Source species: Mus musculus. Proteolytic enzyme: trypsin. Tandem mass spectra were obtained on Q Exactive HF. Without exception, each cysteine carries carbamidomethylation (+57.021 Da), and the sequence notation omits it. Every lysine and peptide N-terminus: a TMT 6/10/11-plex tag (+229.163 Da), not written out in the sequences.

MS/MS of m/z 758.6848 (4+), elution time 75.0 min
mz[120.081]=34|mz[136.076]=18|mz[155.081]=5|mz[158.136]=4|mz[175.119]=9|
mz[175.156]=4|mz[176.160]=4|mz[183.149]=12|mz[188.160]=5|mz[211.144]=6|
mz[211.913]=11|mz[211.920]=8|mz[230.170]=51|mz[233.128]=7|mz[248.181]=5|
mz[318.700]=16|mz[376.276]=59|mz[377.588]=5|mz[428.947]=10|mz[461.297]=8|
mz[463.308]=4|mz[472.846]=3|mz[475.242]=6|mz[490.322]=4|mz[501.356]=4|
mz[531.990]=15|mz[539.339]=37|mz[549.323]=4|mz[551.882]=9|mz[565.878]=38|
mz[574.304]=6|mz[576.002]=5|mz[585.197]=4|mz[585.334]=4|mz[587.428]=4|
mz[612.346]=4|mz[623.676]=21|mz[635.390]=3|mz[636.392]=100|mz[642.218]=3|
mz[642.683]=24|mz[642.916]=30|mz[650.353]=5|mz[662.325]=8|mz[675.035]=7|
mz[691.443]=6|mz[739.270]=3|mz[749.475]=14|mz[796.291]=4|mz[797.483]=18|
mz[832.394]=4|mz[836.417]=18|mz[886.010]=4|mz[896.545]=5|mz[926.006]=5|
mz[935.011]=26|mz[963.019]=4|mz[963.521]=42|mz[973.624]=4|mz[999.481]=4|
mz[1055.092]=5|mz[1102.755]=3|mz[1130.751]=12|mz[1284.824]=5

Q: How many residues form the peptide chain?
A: A total of 19 residues.

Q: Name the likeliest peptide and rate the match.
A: KKGEPGPPDCDGPLFLPYK
Estimated confidence: 0.99

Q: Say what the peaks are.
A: 376.276 [y1], 539.339 [y2], 636.392 [y3], 318.700 [y3(2+)], 749.475 [y4], 896.545 [y5], 587.428 [b1], 472.846 [b2(2+)], 501.356 [b3(2+)], 1130.751 [b4], 565.878 [b4(2+)], 377.588 [b4(3+)], 1284.824 [b6], 642.916 [b6(2+)], 428.947 [b6(3+)], 691.443 [b7(2+)], 461.297 [b7(3+)], 797.483 [b9(2+)], 531.990 [b9(3+)], 585.334 [b10(3+)], 935.011 [b11(2+)], 623.676 [b11(3+)], 963.521 [b12(2+)], 642.683 [b12(3+)], 675.035 [b13(3+)], 926.006 [b11-H2O(2+)], 1102.755 [a4], 155.081 [int. PG], 183.149 [int. PL-CO], 211.144 [int. PL], 585.197 [int. PPDCD], 642.218 [int. PPDCDG], 120.081 [imm F], 136.076 [imm Y], 230.170 [tag ion]

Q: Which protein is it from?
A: Ribosome-binding protein 1 (Rrbp1, Q99PL5), residues 836 to 854.

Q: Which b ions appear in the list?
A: b1, b2, b3, b4, b6, b7, b9, b10, b11, b12 and b13.